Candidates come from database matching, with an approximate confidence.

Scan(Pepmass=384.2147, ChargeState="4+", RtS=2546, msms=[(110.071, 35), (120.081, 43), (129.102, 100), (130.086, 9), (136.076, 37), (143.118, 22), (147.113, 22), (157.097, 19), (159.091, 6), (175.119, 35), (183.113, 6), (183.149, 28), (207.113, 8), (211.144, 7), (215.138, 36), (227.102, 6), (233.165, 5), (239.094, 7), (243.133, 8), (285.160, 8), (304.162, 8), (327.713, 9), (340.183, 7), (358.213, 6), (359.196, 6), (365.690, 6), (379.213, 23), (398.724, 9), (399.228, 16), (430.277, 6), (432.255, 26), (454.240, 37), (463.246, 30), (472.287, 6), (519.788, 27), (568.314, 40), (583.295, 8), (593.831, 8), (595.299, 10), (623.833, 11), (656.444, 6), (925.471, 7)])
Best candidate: GVLEPLENLHKER, very high, 99%
Elemental formula: C67H112N20O21; Error: -0.9 ppm; Explained intensity: 68%; Bond coverage: 9 of 12; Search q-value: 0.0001; Measured neutral mass: 1532.830 Da
Marked peaks:
- imm H, 110.07
- a2+, 129.10
- b2+, 157.10
- y1+, 175.12
- internal PL-CO, 183.15
- internal PL, 211.14
- internal LE-CO, 215.14
- internal EP, 227.10
- internal LE, 243.13
- y4++, 285.16
- y2+, 304.16
- internal LEP, 340.18
- y9+++, 379.21
- y6++, 398.72
- b4+, 399.23
- y3+, 432.26
- y7-H2O++, 454.24
- y7++, 463.25
- y8++, 519.79
- y9++, 568.31
- y10-H2O++, 623.83

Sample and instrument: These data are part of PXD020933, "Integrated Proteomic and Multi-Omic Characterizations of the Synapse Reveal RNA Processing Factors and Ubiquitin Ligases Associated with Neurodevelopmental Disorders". Species listed for the study: Homo sapiens and Mus musculus. PSD fractionation (sucrose/Triton/deoxycholate) or antibody immunoprecipitation from cortex lysate; SDS-PAGE, gel slices trypsin-digested, peptides extracted, stage-tip desalting; nanoLC (EASY-nLC1200) on Q Exactive Plus Orbitrap. Recorded for this sample: material: fetal cortex; time: third trimester; extract: postsynaptic density fraction. The digestion used trypsin. Precursors were fragmented using HCD.